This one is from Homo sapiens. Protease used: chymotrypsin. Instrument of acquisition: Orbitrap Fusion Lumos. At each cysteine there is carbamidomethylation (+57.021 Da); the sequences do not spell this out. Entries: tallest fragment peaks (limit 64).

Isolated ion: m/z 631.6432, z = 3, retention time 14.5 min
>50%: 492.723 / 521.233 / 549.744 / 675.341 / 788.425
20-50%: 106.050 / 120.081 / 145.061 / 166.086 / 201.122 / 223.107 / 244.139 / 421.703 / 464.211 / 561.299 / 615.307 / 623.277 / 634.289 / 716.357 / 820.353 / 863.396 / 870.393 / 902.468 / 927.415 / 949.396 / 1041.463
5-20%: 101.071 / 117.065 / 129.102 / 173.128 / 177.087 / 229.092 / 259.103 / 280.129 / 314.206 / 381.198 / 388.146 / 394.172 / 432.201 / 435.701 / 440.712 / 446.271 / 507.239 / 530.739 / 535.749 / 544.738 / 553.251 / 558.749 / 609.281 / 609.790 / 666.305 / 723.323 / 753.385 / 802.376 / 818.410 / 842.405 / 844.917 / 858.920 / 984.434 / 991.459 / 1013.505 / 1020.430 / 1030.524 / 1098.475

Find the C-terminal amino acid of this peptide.
That is serine (S).

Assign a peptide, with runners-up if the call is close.
SGNEKVTM(+15.99)QNLNDRLAS
Estimated confidence: 0.99

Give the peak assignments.
101.071 imm Q | 106.050 y1+ | 117.065 a2+ | 145.061 b2+ | 177.087 y2+ | 259.103 b3+ | 388.146 b4+ | 432.201 b8++ | 446.271 y4+ | 544.738 b10-NH3++ | 553.251 b10++ | 561.299 y5+ | 609.790 b11++ | 615.307 b6+ | 675.341 y6+ | 716.357 b7+ | 753.385 y13++ | 788.425 y7+ | 802.376 b14++ | 858.920 b15++ | 863.396 b8+ | 902.468 y8+ | 1013.505 y9-NH3+ | 1030.524 y9+

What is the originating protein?
Keratin, type I cytoskeletal 25 (KRT25, Q7Z3Z0), residues 76 to 92; number of other genes with the same peptide: 4.

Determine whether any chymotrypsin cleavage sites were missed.
2 altogether: after L11 and L15.

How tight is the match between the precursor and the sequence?
Calculated m/z 631.6425 implies an error of +1.0 ppm.